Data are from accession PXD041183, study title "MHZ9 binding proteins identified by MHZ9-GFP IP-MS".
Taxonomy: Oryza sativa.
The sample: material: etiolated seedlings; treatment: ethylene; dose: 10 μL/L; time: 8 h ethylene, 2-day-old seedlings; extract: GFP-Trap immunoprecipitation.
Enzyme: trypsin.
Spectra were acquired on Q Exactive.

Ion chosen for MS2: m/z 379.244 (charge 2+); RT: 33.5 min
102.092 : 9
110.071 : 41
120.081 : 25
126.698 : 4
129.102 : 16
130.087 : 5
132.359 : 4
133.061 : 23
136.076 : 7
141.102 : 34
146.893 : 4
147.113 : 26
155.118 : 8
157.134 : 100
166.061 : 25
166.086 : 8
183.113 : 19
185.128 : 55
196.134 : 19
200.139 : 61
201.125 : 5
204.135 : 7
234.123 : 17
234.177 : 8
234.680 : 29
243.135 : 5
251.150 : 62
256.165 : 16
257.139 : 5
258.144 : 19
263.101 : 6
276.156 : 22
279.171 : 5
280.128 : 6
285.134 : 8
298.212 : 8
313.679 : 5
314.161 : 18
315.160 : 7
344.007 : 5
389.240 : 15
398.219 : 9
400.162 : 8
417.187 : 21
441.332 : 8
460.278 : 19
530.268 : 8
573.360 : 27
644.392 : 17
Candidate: LALALEK (85%) / ALIAIEK (15%)
The evidence is split between these peptides.
Ions assigned for the leading candidate: a2 at 157.13, b2 at 185.13, y5 at 573.36, y1 at 147.11, y2 at 276.16, y4 at 460.28, y2-H2O at 258.14, y6 at 644.39, internal-ALA at 256.17, y1-H2O at 129.10, y3 at 389.24, b3 at 298.21, y1-NH3 at 130.09